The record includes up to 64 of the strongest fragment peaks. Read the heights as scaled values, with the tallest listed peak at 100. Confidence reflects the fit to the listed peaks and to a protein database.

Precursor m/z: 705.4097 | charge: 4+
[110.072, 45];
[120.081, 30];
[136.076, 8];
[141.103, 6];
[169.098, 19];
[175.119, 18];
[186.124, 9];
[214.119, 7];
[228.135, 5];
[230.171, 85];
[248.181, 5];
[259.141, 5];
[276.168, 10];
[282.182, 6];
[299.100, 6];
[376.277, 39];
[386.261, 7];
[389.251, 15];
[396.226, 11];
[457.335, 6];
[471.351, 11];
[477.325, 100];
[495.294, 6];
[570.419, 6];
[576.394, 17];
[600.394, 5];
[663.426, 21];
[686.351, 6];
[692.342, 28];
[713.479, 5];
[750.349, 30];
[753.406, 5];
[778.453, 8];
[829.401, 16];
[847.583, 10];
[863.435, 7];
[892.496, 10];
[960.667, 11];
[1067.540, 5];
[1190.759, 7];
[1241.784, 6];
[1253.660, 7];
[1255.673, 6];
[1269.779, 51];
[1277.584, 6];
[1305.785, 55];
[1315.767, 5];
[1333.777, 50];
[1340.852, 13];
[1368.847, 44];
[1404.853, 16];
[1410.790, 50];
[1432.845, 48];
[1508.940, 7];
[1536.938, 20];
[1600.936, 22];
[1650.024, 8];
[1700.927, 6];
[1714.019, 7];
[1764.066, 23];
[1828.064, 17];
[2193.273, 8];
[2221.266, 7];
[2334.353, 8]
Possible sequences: {"[TMT6plex]-MM[Oxidation]ANGILK[TMT6plex]VPAINVNDSVTK[TMT6plex]": "65%", "[TMT6plex]-M[Oxidation]MANGILK[TMT6plex]VPAINVNDSVTK[TMT6plex]": "35%"}
The site of the modification is ambiguous.
Source protein: Adenosylhomocysteinase (AHCY, P23526)
Residues: 167-186
Species: Homo sapiens
Precursor neutral mass: 2817.610 Da
Matched peaks for the leading candidate:
477.325	y(2)
230.171	whole tag
1305.785	a(8)
1269.779	b(8)-CH4SO
1333.777	b(8)
1432.845	b(9)
1368.847	b(9)-CH4SO
376.277	y(1)
750.349	b(5)
1764.066	b(13)-CH4SO
1600.936	b(11)
663.426	y(4)
1536.938	b(11)-CH4SO
576.394	y(3)
1828.064	b(13)
1404.853	a(9)
396.226	int(PAIN)
892.496	y(6)
1650.024	b(12)-CH4SO
778.453	y(5)
863.435	b(6)
1714.019	b(12)
686.351	b(5)-CH4SO
495.294	int(PAINV)
282.182	int(PAI)
570.419	int(LK[TMT6plex]V)
1315.767	b(8)-H2O

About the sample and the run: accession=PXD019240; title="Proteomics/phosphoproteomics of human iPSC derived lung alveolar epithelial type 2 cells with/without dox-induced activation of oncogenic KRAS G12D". This one is from Homo sapiens. Experimental condition: strain: iPSC line with NKX2-1 GFP and SFTPC tdTomato reporters; material: iPSC-derived alveolar epithelial type 2 cells; genotype: doxycycline-inducible KRAS G12D in AAVS1; extract: whole proteome; tmt mix: doxycycline vs vehicle. Digestion protease: trypsin. Acquisition instrument: Q Exactive HF-X. Processing: isotope clusters collapsed and converted to charge 1; other peaks left as measured.